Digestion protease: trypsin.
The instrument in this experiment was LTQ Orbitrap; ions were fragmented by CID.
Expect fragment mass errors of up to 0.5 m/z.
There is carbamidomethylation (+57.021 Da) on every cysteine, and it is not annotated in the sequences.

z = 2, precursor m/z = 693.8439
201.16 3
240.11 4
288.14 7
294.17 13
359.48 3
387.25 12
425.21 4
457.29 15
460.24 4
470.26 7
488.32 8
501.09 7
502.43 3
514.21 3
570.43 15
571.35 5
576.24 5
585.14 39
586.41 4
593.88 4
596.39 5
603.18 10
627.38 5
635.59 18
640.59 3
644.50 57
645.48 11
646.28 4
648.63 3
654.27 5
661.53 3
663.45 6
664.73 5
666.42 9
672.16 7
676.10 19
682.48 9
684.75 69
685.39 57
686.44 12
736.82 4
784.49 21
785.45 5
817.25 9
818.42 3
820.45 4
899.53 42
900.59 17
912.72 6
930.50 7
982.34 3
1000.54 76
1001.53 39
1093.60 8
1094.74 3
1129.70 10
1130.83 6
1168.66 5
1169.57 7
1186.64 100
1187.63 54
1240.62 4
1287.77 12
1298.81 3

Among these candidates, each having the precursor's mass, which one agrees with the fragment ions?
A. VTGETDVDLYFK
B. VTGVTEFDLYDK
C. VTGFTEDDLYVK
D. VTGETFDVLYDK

Option A: VTGETDVDLYFK.

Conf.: 99%
Annotation: 201.16 (b_2+); 240.11 (b_3-H2O+); 294.17 (y_2+); 387.25 (b_4+); 457.29 (y_3+); 460.24 (a_5+); 470.26 (b_5-H2O+); 488.32 (b_5+); 570.43 (y_4+); 571.35 (y_4+ isotope); 593.88 (y_10++); 603.18 (b_6+); 635.59 (y_11-H2O++); 644.50 (y_11++); 684.75 (parent-H2O++); 784.49 (y_6+); 785.45 (y_6+ isotope); 899.53 (y_7+); 900.59 (y_7+ isotope); 930.50 (b_9+); 1000.54 (y_8+); 1001.53 (y_8+ isotope); 1093.60 (b_10+); 1094.74 (b_10+ isotope); 1129.70 (y_9+); 1130.83 (y_9+ isotope); 1168.66 (y_10-H2O+); 1169.57 (y_10-NH3+); 1186.64 (y_10+); 1187.63 (y_10+ isotope); 1240.62 (b_11+); 1287.77 (y_11+)